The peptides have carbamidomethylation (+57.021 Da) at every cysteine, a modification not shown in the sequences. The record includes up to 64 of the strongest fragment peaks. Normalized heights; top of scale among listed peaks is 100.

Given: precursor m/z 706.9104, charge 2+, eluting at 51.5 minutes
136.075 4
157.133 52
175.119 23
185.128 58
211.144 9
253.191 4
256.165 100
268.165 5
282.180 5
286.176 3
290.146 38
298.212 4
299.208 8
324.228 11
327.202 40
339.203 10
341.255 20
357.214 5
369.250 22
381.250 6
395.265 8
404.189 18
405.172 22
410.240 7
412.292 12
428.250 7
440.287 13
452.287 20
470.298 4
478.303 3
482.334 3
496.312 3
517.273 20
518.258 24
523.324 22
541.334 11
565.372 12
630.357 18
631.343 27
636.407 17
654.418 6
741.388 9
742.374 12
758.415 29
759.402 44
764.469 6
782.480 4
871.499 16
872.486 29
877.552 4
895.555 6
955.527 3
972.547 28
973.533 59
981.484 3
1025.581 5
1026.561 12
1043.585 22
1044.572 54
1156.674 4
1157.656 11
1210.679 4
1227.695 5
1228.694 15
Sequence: AIALATLQIIN[Deamidated]DR (secure, 99%)
Molecular formula: C62H109N17O20; Monoisotopic mass: 1411.8035 Da; Precursor mass error: +2.0 ppm; Matched intensity: 70%; Cleavages seen: 11 of 12; Protein match: Exostosin-2 (EXT2, Q93063); Taxon: Homo sapiens
Peak labels: y1 at 175.119, y2 at 290.146, y3 at 405.172, y4 at 518.258, y5 at 631.343, y6 at 759.402, y7 at 872.486, y8 at 973.533, y9 at 1044.572, y10 at 1157.656, y11 at 1228.694, b2 at 185.128, b3 at 256.165, b4 at 369.250, b5 at 440.287, b6 at 541.334, b7 at 654.418, b8 at 782.480, b9 at 895.555, y6-H2O at 741.388, y6-NH3 at 742.374, y8-H2O at 955.527, y9-H2O at 1026.561, y11-H2O at 1210.679, b6-H2O at 523.324, b7-H2O at 636.407, b8-H2O at 764.469, b9-H2O at 877.552, a2 at 157.133, a4 at 341.255, a5 at 412.292, int(LAT-H2O) at 268.165, int(LAT) at 286.176, int(IAL) at 298.212, int(ALAT) at 357.214

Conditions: The sample analysed here came from Homo sapiens. Proteolysis was carried out with trypsin. MS2 fragmentation method: HCD.